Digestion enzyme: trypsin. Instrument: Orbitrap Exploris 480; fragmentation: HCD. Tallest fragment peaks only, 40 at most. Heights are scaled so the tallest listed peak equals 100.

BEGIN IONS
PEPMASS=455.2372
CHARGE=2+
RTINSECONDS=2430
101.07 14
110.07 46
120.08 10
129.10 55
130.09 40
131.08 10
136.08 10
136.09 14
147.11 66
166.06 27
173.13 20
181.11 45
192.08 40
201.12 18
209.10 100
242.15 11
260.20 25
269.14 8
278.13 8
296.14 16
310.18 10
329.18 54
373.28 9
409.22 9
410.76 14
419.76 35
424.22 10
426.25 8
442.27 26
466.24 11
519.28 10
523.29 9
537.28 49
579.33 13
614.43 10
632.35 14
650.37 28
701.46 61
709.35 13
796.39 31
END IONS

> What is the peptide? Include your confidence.
- ISADVNYK (firm)

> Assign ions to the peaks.
y1-H2O at 129.10 | y1-NH3 at 130.09 | Y immonium at 136.08 | y1 at 147.11 | a2 at 173.13 | b2 at 201.12 | y2 at 310.18 | y3 at 424.22 | y4 at 523.29 | y6 at 709.35 | y7 at 796.39
Another precursor seems to contribute: AHSIQIIK (2+), giving b2 at 209.10 | y2 at 260.20 | b3 at 296.14 | y3 at 373.28 | b4 at 409.22 | b5 at 537.28 | y5 at 614.43 | y6 at 701.46